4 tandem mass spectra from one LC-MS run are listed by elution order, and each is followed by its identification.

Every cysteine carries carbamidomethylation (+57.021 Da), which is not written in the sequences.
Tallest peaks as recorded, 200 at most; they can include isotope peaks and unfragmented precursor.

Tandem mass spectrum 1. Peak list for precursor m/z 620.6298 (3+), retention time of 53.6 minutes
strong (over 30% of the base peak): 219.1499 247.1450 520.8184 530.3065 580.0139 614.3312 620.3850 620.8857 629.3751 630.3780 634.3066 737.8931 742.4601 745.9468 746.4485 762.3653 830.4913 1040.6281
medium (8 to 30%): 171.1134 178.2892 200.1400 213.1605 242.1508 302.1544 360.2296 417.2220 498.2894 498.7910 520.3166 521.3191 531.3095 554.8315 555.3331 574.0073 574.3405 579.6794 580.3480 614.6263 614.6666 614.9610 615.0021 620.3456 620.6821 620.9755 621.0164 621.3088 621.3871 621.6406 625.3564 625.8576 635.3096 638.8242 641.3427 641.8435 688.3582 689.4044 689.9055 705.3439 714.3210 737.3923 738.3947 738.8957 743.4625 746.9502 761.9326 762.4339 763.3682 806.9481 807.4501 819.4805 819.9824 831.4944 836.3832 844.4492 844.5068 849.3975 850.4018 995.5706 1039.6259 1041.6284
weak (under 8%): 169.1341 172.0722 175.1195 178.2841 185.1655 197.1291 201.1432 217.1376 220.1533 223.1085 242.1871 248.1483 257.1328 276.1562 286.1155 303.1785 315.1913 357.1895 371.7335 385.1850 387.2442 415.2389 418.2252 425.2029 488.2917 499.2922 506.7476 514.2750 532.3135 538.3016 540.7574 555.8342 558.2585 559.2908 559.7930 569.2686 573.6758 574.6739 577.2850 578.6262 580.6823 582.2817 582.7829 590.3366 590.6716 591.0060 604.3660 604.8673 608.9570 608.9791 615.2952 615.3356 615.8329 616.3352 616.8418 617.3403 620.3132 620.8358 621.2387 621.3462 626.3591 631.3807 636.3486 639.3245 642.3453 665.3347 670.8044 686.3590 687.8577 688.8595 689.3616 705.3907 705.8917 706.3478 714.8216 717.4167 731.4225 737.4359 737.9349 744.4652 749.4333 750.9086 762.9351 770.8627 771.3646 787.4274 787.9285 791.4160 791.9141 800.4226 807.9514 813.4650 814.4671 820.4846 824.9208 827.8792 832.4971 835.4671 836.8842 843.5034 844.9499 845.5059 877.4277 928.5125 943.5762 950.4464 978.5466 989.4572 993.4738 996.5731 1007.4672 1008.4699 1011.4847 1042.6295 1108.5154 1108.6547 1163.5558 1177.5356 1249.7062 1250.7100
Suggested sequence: VAMLSYSTGTSGAGSDVEK
Estimated confidence: 99%
Molecular formula: C77H126N20O31S; Calculated monoisotopic mass: 1858.8619 Da; Intensity explained: 14%; Cleavages seen: 13 of 18; Organism: Escherichia coli
Peaks accounted for: 171.1134: b2, 276.1562: y2, 302.1544: b3, 387.2442: a4, 415.2389: b4, 425.2029: y9++, 577.2850: y5, 614.6263: precursor-H2O+++, 614.9610: precursor-NH3+++, 615.2952: precursor-NH3+++ iso1, 634.3066: y6, 635.3096: y6 iso1, 665.3347: b6, 670.8044: y14-H2O++, 705.3439: y7, 706.3478: y7 iso1, 714.3210: y15-H2O++, 714.8216: y15-H2O++ iso1, 762.3653: y8, 763.3682: y8 iso1, 770.8627: y16-H2O++, 771.3646: y16-H2O++ iso1, 836.3832: y17-H2O++, 836.8842: y17-H2O++ iso1, 849.3975: y9, 850.4018: y9 iso1, 950.4464: y10, 989.4572: y11-H2O, 993.4738: b10-H2O, 1007.4672: y11, 1008.4699: y11 iso1, 1011.4847: b10, 1108.5154: y12, 1177.5356: y13-H2O

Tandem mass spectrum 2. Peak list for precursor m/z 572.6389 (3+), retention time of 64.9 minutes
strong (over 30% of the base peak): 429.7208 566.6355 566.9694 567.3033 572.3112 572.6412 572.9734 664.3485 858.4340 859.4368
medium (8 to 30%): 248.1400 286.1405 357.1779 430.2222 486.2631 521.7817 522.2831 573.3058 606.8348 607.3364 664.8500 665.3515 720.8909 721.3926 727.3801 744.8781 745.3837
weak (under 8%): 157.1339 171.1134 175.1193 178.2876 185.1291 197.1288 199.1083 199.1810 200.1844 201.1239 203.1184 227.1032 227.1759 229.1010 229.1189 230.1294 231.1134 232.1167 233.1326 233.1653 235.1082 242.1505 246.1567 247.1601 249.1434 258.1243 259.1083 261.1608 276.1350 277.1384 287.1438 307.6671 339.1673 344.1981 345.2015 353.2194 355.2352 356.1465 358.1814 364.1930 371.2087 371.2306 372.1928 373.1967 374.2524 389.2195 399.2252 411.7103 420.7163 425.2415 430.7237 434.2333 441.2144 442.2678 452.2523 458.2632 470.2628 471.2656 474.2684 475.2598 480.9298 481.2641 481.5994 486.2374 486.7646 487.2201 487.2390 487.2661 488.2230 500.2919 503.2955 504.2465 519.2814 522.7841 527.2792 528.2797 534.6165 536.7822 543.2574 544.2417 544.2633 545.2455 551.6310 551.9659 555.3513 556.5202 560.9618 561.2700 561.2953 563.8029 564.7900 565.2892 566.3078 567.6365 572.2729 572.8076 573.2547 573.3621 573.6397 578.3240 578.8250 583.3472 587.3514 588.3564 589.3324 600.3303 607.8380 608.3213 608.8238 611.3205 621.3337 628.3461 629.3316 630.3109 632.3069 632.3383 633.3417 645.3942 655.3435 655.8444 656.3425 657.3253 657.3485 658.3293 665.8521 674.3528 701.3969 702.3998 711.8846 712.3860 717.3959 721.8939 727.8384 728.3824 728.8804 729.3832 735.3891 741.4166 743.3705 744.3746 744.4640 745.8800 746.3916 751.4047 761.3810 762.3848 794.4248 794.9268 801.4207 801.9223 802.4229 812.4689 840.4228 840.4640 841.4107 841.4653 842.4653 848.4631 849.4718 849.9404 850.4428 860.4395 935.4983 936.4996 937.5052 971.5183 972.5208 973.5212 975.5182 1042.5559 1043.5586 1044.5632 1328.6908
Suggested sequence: QFIDGLALPEEEKAR
Estimated confidence: 99%
Molecular formula: C76H122N20O25; Calculated monoisotopic mass: 1714.8890 Da; Intensity explained: 85%; Cleavages seen: 14 of 14; Organism: Escherichia coli
Peaks accounted for: 157.1339: LA-CO internal, 171.1134: GL internal, 175.1193: y1, 185.1291: LA internal, 199.1083: PE-CO internal, 201.1239: ID-CO internal, 227.1032: PE internal, 229.1189: ID internal, 233.1653: FI-CO internal, 242.1505: GLA internal, 246.1567: y2, 247.1601: y2 iso1, 248.1400: a2, 249.1434: a2 iso1, 258.1243: b2-H2O, 259.1083: b2-NH3, 261.1608: FI internal, 276.1350: b2, 277.1384: b2 iso1, 286.1405: IDG internal, 287.1438: IDG internal iso1, 307.6671: y5-H2O++, 355.2352: GLAL internal, 356.1465: PEE internal, 357.1779: DGLA internal, 358.1814: DGLA internal iso1, 371.2087: b3-H2O, 372.1928: b3-NH3, 373.1967: b3-NH3 iso1, 374.2524: y3, 389.2195: b3, 399.2252: IDGL internal, 420.7163: y7-H2O++, 429.7208: y7++, 430.2222: y7++ iso1, 430.7237: y7++ iso2, 480.9298: y13+++, 481.2641: y13+++ iso1, 481.5994: y13+++ iso2, 486.2374: b4-H2O, 486.2631: y8++, 486.7646: y8++ iso1, 487.2201: b4-NH3, 487.2661: y8++ iso2, 488.2230: b4-NH3 iso1, 503.2955: y4, 504.2465: b4, 521.7817: y9++, 522.2831: y9++ iso1, 522.7841: y9++ iso2, 543.2574: b5-H2O, 544.2417: b5-NH3, 544.2633: b5-H2O iso1, 545.2455: b5-NH3 iso1, 561.2700: b5, 566.6355: precursor-H2O+++, 566.9694: precursor-H2O+++ iso1, 567.3033: precursor-H2O+++ iso2, 567.6365: precursor-H2O+++ iso3, 572.6412: precursor+++, 572.9734: precursor+++ iso1, 573.3058: precursor+++ iso2, 573.6397: precursor+++ iso3, 578.3240: y10++, 578.8250: y10++ iso1, 606.8348: y11++, 607.3364: y11++ iso1, 607.8380: y11++ iso2, 632.3383: y5, 633.3417: y5 iso1, 655.3435: y12-H2O++, 655.8444: y12-H2O++ iso1, 656.3425: b6-H2O, 657.3253: b6-NH3, 657.3485: b6-H2O iso1, 658.3293: b6-NH3 iso1, 664.3485: y12++, 664.8500: y12++ iso1, 665.3515: y12++ iso2, 665.8521: y12++ iso3, 674.3528: b6, 711.8846: y13-H2O++, 720.8909: y13++, 721.3926: y13++ iso1, 721.8939: y13++ iso2, 727.3801: b7-H2O, 728.3824: b7-H2O iso1, 729.3832: b7-H2O iso2, 743.3705: y6-H2O, 761.3810: y6, 762.3848: y6 iso1, 794.4248: y14++, 794.9268: y14++ iso1, 840.4228: y7-H2O, 840.4640: b8-H2O, 841.4107: y7-NH3, 841.4653: b8-H2O iso1, 842.4653: b8-H2O iso2, 858.4340: y7, 859.4368: y7 iso1, 860.4395: y7 iso2, 971.5183: y8, 972.5208: y8 iso1, 973.5212: y8 iso2, 1042.5559: y9, 1043.5586: y9 iso1, 1044.5632: y9 iso2

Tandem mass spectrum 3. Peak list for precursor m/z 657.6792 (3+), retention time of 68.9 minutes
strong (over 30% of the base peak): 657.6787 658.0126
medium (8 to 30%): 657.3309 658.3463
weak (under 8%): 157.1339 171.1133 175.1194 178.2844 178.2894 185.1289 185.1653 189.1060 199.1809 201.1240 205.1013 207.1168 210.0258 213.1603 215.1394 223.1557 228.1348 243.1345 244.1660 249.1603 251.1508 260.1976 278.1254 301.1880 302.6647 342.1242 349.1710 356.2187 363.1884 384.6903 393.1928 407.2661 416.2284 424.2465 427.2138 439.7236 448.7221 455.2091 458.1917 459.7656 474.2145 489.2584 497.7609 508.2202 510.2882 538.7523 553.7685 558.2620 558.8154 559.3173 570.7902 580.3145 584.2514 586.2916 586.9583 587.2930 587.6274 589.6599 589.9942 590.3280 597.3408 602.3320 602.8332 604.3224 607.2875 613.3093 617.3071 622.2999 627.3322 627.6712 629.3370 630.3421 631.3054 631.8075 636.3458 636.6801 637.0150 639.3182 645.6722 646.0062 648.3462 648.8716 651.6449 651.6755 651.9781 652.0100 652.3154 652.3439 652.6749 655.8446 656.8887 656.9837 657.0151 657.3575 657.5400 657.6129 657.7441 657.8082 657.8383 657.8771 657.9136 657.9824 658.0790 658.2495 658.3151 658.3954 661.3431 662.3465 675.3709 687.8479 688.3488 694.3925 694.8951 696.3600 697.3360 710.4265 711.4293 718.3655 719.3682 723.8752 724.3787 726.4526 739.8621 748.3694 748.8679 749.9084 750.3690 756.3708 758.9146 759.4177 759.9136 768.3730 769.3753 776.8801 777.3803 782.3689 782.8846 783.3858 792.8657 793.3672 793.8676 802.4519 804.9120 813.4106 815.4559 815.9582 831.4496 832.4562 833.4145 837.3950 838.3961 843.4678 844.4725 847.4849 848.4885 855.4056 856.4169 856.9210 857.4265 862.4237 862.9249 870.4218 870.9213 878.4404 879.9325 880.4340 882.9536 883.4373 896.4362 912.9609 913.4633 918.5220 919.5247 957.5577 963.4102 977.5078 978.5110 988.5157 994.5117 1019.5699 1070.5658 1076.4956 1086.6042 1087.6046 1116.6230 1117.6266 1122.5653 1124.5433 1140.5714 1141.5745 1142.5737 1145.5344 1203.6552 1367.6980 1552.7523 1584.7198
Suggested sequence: EAILHGADAVYIGGPGFGAR
Estimated confidence: 90%
Molecular formula: C89H135N25O26; Calculated monoisotopic mass: 1970.0010 Da; Intensity explained: 34%; Cleavages seen: 7 of 19; Organism: Escherichia coli
Peaks accounted for: 175.1194: y1, 228.1348: IGG internal, 302.6647: y6++, 416.2284: y9++, 439.7236: b9++, 489.2584: b10++, 497.7609: y10++, 570.7902: b11++, 604.3224: y6, 627.3322: b12++, 651.6755: precursor-H2O+++, 652.0100: precursor-H2O+++ iso1, 652.3439: precursor-H2O+++ iso2, 652.6749: precursor-H2O+++ iso3, 655.8446: b13++, 657.6787: precursor+++, 661.3431: y7, 662.3465: y7 iso1, 718.3655: y8, 719.3682: y8 iso1, 723.8752: b15-H2O++, 724.3787: b15-H2O++ iso1, 831.4496: y9, 832.4562: y9 iso1, 878.4404: b9, 977.5078: b10, 978.5110: b10 iso1, 994.5117: y10, 1122.5653: b11-H2O, 1140.5714: b11, 1141.5745: b11 iso1, 1142.5737: b11 iso2, 1367.6980: b14

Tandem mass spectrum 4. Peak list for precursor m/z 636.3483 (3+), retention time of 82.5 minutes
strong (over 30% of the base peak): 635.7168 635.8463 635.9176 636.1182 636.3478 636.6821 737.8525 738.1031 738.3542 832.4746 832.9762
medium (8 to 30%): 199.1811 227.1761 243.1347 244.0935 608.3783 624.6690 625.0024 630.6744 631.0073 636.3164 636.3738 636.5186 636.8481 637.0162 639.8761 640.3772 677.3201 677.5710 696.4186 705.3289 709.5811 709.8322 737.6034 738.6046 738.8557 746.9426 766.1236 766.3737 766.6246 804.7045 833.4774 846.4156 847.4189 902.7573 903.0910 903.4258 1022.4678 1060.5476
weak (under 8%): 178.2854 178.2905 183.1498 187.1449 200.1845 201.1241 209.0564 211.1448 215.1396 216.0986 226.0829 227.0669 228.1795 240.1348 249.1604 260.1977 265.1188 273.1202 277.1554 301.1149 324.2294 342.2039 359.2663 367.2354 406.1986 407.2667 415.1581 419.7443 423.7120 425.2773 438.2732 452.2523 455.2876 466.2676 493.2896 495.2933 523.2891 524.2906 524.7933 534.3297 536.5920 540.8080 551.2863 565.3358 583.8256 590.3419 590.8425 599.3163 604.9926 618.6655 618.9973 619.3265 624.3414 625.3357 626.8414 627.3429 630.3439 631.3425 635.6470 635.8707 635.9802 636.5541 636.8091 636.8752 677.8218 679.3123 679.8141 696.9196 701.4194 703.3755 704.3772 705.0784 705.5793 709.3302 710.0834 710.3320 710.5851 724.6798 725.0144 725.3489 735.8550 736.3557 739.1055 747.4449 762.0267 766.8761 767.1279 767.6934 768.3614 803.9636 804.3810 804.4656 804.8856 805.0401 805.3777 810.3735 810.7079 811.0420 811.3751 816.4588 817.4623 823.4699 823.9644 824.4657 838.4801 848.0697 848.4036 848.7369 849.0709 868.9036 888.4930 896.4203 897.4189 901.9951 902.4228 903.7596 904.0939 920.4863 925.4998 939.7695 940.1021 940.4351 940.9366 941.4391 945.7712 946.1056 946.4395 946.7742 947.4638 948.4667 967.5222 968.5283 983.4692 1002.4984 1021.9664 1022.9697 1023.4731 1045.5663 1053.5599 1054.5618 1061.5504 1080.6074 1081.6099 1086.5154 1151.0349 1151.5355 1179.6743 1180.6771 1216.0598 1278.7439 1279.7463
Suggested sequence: DQGNTIVVIEHNLDVIK
Estimated confidence: 99%
Molecular formula: C83H139N23O28; Calculated monoisotopic mass: 1906.0160 Da; Intensity explained: 28%; Cleavages seen: 12 of 16; Organism: Escherichia coli
Peaks accounted for: 216.0986: a2, 226.0829: b2-H2O, 227.0669: b2-NH3, 244.0935: b2, 260.1977: y2, 273.1202: a3, 301.1149: b3, 342.2039: VIE internal, 359.2663: y3, 415.1581: b4, 419.7443: y7++, 540.8080: y9++, 590.3419: y10++, 590.8425: y10++ iso1, 630.3439: precursor-H2O+++, 630.6744: precursor-NH3+++, 631.0073: precursor-NH3+++ iso1, 631.3425: precursor-NH3+++ iso2, 636.3478: precursor+++, 639.8761: y11++, 640.3772: y11++ iso1, 696.4186: y12++, 696.9196: y12++ iso1, 701.4194: y6, 746.9426: y13++, 747.4449: y13++ iso1, 766.3737: b14-NH3++, 766.8761: b14-NH3++ iso1, 803.9636: y14++, 804.4656: y14++ iso1, 823.4699: y15-H2O++, 823.9644: y15-NH3++, 824.4657: y15-NH3++ iso1, 832.4746: y15++, 832.9762: y15++ iso1, 833.4774: y15++ iso2, 838.4801: y7, 967.5222: y8, 968.5283: y8 iso1, 1080.6074: y9, 1081.6099: y9 iso1, 1179.6743: y10, 1180.6771: y10 iso1, 1278.7439: y11, 1279.7463: y11 iso1

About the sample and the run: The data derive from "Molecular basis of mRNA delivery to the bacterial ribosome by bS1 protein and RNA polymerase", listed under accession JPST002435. In terms of species, the sample is from Escherichia coli. Whole-cell cross-linking of E. coli, RpoB pull-down, digestion, peptide size-exclusion chromatography fractionation; LC-MS/MS on Orbitrap Fusion Lumos. The sample: fraction: peptide SEC fraction 10. Proteins were proteolysed with trypsin. The measurements used Orbitrap Fusion Lumos as the mass spectrometer and HCD for fragmentation.